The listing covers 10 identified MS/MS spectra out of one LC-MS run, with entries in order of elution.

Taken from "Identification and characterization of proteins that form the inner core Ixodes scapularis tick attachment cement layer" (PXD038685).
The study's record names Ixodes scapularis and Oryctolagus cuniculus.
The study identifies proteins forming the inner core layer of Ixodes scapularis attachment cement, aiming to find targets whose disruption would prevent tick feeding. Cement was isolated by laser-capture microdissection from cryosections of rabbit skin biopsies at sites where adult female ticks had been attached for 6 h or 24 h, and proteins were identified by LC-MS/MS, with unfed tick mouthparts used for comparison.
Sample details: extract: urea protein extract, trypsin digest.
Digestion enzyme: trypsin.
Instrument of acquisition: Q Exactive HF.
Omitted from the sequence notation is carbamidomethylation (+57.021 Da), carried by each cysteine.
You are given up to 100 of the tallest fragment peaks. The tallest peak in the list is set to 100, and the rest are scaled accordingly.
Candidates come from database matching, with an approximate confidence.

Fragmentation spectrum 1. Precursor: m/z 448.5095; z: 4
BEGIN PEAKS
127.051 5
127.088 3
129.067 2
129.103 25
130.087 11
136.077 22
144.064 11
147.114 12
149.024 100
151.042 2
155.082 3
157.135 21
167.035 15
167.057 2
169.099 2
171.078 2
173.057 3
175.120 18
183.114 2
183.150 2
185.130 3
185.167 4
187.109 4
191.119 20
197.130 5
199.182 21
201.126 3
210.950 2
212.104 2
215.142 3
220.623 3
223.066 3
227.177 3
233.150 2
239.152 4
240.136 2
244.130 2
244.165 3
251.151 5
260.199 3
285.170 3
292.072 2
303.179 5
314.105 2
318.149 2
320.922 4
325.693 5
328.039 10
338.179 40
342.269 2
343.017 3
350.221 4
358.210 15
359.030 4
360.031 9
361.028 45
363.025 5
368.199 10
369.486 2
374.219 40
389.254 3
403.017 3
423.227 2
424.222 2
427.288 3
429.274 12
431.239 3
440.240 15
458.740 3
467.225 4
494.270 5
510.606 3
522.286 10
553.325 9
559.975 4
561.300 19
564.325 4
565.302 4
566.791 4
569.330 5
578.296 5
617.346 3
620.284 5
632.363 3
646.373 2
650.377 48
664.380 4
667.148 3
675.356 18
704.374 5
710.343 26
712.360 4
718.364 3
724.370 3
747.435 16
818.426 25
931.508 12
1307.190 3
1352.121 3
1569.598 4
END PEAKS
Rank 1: IIVRPTYSNPPLHGAR (99%)
Peaks accounted for: y1 = 175.12, y3 = 303.18, y4 = 440.24, y4(2+) = 220.62, y5 = 553.33, y6 = 650.38, y6(2+) = 325.69, y7 = 747.44, y7(2+) = 374.22, y8(2+) = 431.24, y14(3+) = 522.29, b2 = 227.18, y3-H2O = 285.17, a2 = 199.18, immonium Y = 136.08

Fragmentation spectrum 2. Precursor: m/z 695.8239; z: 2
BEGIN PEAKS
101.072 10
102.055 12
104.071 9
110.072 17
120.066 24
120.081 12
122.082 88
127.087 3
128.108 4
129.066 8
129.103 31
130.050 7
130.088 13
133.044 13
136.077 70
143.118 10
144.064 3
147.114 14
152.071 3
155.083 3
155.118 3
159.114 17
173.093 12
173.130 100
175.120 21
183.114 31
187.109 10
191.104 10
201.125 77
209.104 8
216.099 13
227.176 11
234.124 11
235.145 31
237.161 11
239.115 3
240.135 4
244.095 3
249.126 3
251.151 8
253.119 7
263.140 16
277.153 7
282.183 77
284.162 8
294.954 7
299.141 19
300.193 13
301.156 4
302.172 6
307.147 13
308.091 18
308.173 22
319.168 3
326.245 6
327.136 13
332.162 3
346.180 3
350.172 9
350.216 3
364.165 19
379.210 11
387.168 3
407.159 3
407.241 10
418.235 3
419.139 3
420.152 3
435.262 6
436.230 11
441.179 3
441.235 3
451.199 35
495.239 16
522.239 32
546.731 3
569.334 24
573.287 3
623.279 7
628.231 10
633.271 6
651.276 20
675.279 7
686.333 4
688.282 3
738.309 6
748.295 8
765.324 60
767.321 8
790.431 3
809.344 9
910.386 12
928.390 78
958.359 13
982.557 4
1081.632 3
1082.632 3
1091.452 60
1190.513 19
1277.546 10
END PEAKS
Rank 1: ISVYYNEASGCK (99%)
Peaks accounted for: y1 = 147.11, y2 = 307.15, y3 = 364.17, y4 = 451.20, y5 = 522.24, y6 = 651.28, y7 = 765.32, y8 = 928.39, y9 = 1091.45, y10 = 1190.51, y11 = 1277.55, b2 = 201.13, b3 = 300.19, y1-H2O = 129.10, y1-NH3 = 130.09, y6-H2O = 633.27, y7-NH3 = 748.30, y8-H2O = 910.39, b2-H2O = 183.11, b3-H2O = 282.18, a2 = 173.13, int(SV-CO) = 159.11, int(SV) = 187.11, int(ASG) = 216.10, int(VY-CO) = 235.15, int(NE) = 244.10, int(VY) = 263.14, int(YY-CO) = 299.14, int(YY) = 327.14, int(SVY-H2O) = 332.16, int(SVY) = 350.17, int(YNE) = 407.16, int(YYN) = 441.18, immonium E = 102.06, immonium C(cam) = 133.04, immonium Y = 136.08

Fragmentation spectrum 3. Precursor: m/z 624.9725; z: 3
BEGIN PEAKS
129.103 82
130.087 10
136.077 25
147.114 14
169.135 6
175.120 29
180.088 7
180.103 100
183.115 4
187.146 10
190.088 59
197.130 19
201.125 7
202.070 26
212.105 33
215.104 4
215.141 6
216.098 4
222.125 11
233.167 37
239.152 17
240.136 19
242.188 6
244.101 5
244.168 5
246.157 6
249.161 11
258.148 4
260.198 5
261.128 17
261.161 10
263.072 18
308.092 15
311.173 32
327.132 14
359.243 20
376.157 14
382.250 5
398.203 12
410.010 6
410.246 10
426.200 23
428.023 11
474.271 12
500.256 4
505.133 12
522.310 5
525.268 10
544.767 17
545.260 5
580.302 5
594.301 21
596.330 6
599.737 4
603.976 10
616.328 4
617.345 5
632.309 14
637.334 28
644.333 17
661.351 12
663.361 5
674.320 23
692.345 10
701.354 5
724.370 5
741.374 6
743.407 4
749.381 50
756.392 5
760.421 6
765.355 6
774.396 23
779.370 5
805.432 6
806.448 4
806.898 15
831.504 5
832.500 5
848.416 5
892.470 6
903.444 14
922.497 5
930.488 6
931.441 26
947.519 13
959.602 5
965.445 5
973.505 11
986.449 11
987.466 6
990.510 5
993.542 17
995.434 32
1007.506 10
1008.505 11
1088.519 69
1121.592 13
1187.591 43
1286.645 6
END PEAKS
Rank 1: IM[Oxidation]DPNVVGQEHYDIAR (99%)
Protein match: ATP synthase subunit beta (IscW_ISCW012509, B7QE46)
Protein positions: 442-457
Peaks accounted for: y1 = 175.12, y2 = 246.16, y3 = 359.24, y4 = 474.27, y5 = 637.33, y6 = 774.40, y7 = 903.44, y9 = 1088.52, y9(2+) = 544.77, y10 = 1187.59, y10(2+) = 594.30, y11 = 1286.65, y13(2+) = 749.38, y14(2+) = 806.90, b2 = 261.13, b3 = 376.16, y6-H2O = 756.39, y12-NH3(2+) = 692.35, b2-CH4SO = 197.13, int(PNV) = 311.17, int(DPN) = 327.13, int(PNVV) = 410.25, int(DPNV) = 426.20, immonium Y = 136.08

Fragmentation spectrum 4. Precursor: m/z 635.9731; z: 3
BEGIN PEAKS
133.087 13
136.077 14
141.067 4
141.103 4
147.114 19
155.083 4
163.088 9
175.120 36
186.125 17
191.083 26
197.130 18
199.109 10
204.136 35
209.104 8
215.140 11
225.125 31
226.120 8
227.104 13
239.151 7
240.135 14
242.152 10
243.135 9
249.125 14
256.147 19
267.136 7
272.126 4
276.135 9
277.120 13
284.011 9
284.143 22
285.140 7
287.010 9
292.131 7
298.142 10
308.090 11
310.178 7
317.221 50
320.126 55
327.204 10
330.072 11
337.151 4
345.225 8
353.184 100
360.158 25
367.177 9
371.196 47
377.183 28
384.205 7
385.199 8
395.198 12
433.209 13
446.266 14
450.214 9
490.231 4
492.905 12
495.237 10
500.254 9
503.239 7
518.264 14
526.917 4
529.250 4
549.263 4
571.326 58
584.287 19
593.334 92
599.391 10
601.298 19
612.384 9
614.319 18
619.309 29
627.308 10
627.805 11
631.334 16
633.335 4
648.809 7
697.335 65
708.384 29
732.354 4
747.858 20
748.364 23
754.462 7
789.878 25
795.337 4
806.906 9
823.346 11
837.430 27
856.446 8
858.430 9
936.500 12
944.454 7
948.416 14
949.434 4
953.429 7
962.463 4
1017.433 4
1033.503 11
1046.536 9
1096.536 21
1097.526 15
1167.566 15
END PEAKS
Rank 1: AGPWTPEACVEHPEAVR (99%)
Peaks accounted for: y1 = 175.12, y3 = 345.23, y5 = 571.33, y6 = 708.38, y7 = 837.43, y8 = 936.50, y9 = 1096.54, y10 = 1167.57, y10(2+) = 584.29, y11(2+) = 648.81, y12(2+) = 697.34, y13(2+) = 747.86, b3 = 226.12, b5-H2O = 495.24, int(PEA) = 298.14, y13(2+) M+1 = 748.36

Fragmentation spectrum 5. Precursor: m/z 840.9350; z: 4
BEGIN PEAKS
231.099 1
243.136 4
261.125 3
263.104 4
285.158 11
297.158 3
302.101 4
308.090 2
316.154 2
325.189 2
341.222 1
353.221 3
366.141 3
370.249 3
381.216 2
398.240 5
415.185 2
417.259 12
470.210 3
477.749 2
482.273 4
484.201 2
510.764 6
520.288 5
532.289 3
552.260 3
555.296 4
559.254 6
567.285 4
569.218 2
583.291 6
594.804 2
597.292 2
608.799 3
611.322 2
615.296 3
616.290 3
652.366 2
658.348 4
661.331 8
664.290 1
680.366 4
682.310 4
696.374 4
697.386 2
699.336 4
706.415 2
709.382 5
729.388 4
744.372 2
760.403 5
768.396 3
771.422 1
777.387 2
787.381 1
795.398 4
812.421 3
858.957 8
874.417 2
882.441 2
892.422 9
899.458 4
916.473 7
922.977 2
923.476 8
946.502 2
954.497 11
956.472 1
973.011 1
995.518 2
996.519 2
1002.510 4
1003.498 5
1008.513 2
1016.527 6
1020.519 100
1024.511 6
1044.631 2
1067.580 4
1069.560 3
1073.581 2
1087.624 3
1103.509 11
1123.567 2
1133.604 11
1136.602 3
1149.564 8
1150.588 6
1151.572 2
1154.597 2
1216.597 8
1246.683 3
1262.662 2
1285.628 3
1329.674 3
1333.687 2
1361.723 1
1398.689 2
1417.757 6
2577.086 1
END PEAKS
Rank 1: FDPQAGKETEIISLDGEIGNLIPYVEDNRK (99%)
Protein match: Senescence marker protein-30, putative (IscW_ISCW022359, B7QF78)
Protein positions: 258-287
Peaks accounted for: y3 = 417.26, y4 = 532.29, y5 = 661.33, y6 = 760.40, y7 = 923.48, y8 = 1020.52, y8(2+) = 510.76, y9 = 1133.60, y10 = 1246.68, y12 = 1417.76, y12(2+) = 709.38, y15(2+) = 858.96, y16(2+) = 916.47, y16(3+) = 611.32, y17(2+) = 973.01, y18(2+) = 1016.53, b2 = 263.10, b5 = 559.25, b7 = 744.37, b10 = 1103.51, b10(2+) = 552.26, b11 = 1216.60, b11(2+) = 608.80, b12 = 1329.67, y8-H2O = 1002.51, y8-NH3 = 1003.50, b4-H2O = 470.21, b13-H2O = 1398.69, int(ET) = 231.10, int(EI) = 243.14, int(PY) = 261.13, int(IGN) = 285.16, int(PQA) = 297.16, int(DGE) = 302.10, int(SLD) = 316.15, int(NLI) = 341.22, int(IGNL) = 398.24, int(LDGE) = 415.19, int(PQAGK) = 482.27

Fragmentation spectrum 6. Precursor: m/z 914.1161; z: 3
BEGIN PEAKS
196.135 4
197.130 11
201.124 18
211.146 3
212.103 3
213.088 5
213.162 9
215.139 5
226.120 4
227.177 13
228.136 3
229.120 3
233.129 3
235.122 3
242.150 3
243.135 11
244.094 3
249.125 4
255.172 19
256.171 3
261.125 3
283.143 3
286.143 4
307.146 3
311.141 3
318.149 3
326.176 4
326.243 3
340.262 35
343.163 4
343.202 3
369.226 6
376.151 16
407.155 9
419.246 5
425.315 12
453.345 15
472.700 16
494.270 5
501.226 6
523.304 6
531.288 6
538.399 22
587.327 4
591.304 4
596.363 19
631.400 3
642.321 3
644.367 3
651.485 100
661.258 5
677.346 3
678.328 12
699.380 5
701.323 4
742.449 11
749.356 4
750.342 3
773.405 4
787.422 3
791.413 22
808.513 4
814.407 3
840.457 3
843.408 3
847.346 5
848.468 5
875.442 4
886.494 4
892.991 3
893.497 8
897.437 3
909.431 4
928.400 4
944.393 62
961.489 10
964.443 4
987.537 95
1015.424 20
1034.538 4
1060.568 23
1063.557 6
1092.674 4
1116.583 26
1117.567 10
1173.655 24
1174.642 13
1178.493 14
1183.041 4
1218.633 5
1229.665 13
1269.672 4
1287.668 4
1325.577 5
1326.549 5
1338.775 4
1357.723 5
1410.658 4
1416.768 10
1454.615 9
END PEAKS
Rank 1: SLVTESTKDVLIEFYAPWCGHCK (99%)
Peaks accounted for: y2 = 307.15, y4 = 501.23, y5 = 661.26, y6 = 847.35, y7 = 944.39, y7(2+) = 472.70, y8 = 1015.42, y9 = 1178.49, y10 = 1325.58, y11 = 1454.62, b2 = 201.12, b9 = 961.49, b10 = 1060.57, b11 = 1173.66, b11(2+) = 587.33, b13-H2O(2+) = 699.38, b14-NH3(2+) = 773.41, int(VLI) = 326.24, int(KDV) = 343.20

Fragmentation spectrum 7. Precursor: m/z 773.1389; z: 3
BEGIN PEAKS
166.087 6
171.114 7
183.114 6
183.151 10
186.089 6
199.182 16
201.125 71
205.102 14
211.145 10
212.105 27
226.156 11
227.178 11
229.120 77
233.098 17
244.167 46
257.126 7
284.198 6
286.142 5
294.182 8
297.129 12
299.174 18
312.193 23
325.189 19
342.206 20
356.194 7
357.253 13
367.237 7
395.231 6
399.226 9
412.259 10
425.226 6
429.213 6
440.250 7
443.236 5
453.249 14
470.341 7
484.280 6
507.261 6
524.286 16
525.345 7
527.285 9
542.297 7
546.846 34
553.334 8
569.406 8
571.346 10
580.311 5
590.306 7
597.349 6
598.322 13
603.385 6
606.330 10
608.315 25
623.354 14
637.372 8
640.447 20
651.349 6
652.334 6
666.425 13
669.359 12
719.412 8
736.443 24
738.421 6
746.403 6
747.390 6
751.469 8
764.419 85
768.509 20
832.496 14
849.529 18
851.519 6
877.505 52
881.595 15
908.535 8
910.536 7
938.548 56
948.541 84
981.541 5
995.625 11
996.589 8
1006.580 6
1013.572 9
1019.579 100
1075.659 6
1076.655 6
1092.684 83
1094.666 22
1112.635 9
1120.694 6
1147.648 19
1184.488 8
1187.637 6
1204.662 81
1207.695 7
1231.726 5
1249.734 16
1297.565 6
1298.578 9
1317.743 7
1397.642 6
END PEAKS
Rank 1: LLSGVTISQGGVLPNIQAVLLPK (99%)
Protein match: Histone H2A (8029157, B7PHT2)
Protein positions: 96-118
Peaks accounted for: y2 = 244.17, y3 = 357.25, y4 = 470.34, y5 = 569.41, y6 = 640.45, y7 = 768.51, y8 = 881.60, y9 = 995.63, y10 = 1092.68, y10(2+) = 546.85, y11(2+) = 603.39, b2 = 227.18, b6 = 571.35, b11 = 1013.57, b12 = 1112.64, y2-H2O = 226.16, y7-NH3 = 751.47, y10-NH3 = 1075.66, b6-H2O = 553.33, b7-H2O = 666.43, b10-H2O = 938.55, b13-H2O = 1207.70, a2 = 199.18, int(AVL) = 284.20, int(QAV) = 299.17, int(LPN) = 325.19, int(NIQ) = 356.19, int(GVLP) = 367.24, int(IQAV) = 412.26, int(PNIQ) = 453.25, int(PNIQA) = 524.29, int(PNIQAV) = 623.35, y10-NH3 M+1 = 1076.66

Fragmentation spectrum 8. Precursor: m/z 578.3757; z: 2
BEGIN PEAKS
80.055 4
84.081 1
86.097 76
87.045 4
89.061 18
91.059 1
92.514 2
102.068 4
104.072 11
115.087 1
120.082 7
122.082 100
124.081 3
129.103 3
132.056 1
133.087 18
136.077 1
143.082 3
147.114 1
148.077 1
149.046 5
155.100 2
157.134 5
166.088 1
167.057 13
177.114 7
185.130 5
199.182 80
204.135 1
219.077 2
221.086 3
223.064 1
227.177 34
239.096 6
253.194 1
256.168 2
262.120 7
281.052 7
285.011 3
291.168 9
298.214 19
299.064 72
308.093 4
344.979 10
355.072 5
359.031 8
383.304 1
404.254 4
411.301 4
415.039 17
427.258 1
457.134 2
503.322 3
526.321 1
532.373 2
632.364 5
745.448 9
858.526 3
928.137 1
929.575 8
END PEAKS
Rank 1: LIALIEVLSGK (99%)
Peaks accounted for: y1 = 147.11, y2 = 204.14, y3 = 291.17, y4 = 404.25, y5 = 503.32, y6 = 632.36, y7 = 745.45, y8 = 858.53, y9 = 929.58, b2 = 227.18, b3 = 298.21, b4 = 411.30, y1-H2O = 129.10, a2 = 199.18, a4 = 383.30, int(IA-CO) = 157.13, int(IA) = 185.13, int(ALIE) = 427.26, immonium K-NH3 = 84.08, immonium L/I = 86.10

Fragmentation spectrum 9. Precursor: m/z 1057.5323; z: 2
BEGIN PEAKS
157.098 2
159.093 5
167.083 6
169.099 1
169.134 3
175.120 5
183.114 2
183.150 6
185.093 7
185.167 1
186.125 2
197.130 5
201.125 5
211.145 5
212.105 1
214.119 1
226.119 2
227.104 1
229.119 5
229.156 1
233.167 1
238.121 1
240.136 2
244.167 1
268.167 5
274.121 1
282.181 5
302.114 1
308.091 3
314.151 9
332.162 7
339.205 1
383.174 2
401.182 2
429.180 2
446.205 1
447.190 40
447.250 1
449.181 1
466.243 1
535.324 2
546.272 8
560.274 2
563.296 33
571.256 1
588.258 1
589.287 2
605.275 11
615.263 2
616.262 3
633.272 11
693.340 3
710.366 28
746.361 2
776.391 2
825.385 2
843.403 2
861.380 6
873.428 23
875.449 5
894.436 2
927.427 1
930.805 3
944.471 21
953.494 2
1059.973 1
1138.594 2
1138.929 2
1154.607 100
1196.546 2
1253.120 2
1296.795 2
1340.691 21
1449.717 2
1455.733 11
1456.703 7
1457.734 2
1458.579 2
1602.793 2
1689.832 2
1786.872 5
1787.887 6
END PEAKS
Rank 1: LDVPSFDWPIAYFPQYR (99%)
Protein match: (S)-3-amino-2-methylpropionate transaminase (8031512, B7PUE8)
Protein positions: 164-180
Peaks accounted for: y1 = 175.12, y3 = 466.24, y4 = 563.30, y5 = 710.37, y6 = 873.43, y7 = 944.47, y9 = 1154.61, y10 = 1340.69, y11 = 1455.73, y12 = 1602.79, y13 = 1689.83, y14 = 1786.87, b2 = 229.12, y4-NH3 = 546.27, y5-NH3 = 693.34, a2 = 201.13, int(PS-CO) = 157.10, int(PS-H2O) = 167.08, int(VP-CO) = 169.13, int(PI-CO) = 183.15, int(PS) = 185.09, int(VP) = 197.13, int(PI) = 211.15, int(PQ) = 226.12, int(DW-CO) = 274.12, int(PIA) = 282.18, int(DW) = 302.11, int(PSF-H2O) = 314.15, int(PSF) = 332.16, int(PSFD) = 447.19, int(PSFDW) = 633.27, immonium W = 159.09, y14 M+1 = 1787.89

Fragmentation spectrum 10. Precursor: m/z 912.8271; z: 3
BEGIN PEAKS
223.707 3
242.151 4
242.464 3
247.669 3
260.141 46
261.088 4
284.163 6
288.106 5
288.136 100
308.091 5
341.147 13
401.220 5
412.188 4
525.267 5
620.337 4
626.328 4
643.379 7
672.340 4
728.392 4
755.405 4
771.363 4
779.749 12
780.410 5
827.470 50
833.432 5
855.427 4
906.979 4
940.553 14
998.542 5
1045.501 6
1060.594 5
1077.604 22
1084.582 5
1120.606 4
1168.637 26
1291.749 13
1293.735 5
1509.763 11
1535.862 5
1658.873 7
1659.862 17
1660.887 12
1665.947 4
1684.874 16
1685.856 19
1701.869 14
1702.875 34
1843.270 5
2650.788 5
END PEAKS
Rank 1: TWLPAGDALFEMITIHLPSPVTAQK (90%)
Peaks accounted for: y6 = 643.38, y8 = 827.47, y9 = 940.55, y10 = 1077.60, y12 = 1291.75, y14 = 1535.86, y18(2+) = 998.54, y20(2+) = 1084.58, y22(2+) = 1168.64, b2 = 288.14, b3 = 401.22, b6 = 626.33, b15 = 1659.86, y10-NH3 = 1060.59, a2 = 260.14, int(SPV) = 284.16, int(PAGD) = 341.15, int(PAGDA) = 412.19, int(PAGDAL) = 525.27